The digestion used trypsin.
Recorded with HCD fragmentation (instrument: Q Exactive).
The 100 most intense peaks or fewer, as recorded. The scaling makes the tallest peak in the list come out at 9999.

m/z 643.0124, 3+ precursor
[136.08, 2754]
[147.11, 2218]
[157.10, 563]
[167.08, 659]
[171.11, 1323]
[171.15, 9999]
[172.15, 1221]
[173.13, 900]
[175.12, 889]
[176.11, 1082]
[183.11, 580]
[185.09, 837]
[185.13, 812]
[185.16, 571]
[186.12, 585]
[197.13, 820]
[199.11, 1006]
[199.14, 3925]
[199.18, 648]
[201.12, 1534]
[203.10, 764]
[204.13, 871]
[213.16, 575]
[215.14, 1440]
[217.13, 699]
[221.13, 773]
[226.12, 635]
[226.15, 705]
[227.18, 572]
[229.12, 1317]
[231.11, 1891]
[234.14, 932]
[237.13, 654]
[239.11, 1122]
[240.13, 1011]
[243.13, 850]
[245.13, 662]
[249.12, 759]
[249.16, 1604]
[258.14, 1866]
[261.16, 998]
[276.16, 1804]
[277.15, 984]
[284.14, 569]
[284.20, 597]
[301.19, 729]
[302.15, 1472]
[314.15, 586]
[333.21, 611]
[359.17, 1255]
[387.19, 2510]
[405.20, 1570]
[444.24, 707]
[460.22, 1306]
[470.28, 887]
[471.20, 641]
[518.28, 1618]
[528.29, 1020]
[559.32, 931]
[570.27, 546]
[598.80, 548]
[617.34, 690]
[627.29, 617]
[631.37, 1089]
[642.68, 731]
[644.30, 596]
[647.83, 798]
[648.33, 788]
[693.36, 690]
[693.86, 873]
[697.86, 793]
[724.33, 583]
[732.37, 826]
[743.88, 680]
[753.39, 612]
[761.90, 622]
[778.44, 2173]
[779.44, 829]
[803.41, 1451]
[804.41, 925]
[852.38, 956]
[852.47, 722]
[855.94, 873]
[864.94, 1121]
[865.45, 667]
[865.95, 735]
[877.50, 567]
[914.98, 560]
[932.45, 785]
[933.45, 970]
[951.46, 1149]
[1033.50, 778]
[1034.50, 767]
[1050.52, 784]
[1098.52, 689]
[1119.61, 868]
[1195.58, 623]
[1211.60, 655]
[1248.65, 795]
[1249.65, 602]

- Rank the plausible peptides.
  VVEITHENQVFLIEEK
Confidence: very strong

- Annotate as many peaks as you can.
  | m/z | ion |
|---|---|
| 147.11 | y1 |
| 171.15 | a2 |
| 172.15 | a2 iso1 |
| 199.14 | b2 |
| 203.10 | y3^2+ |
| 258.14 | y2-H2O |
| 276.16 | y2 |
| 387.19 | y3-H2O |
| 405.20 | y3 |
| 518.28 | y4 |
| 631.37 | y5 |
| 693.36 | y11^2+ |
| 693.86 | y11^2+ iso1 |
| 743.88 | y12^2+ |
| 778.44 | y6 |
| 779.44 | y6 iso1 |
| 855.94 | y14-H2O^2+ |
| 864.94 | y14^2+ |
| 865.45 | y14^2+ iso1 |
| 865.95 | y14^2+ iso2 |
| 877.50 | y7 |
| 1033.50 | b9-NH3 |
| 1034.50 | b9-NH3 iso1 |
| 1050.52 | b9 |
| 1119.61 | y9 |
| 1248.65 | y10 |
| 1249.65 | y10 iso1 |

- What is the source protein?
  Metallo-beta-lactamase domain-containing protein (RIL182_01597, C7G836), residues 236 to 251.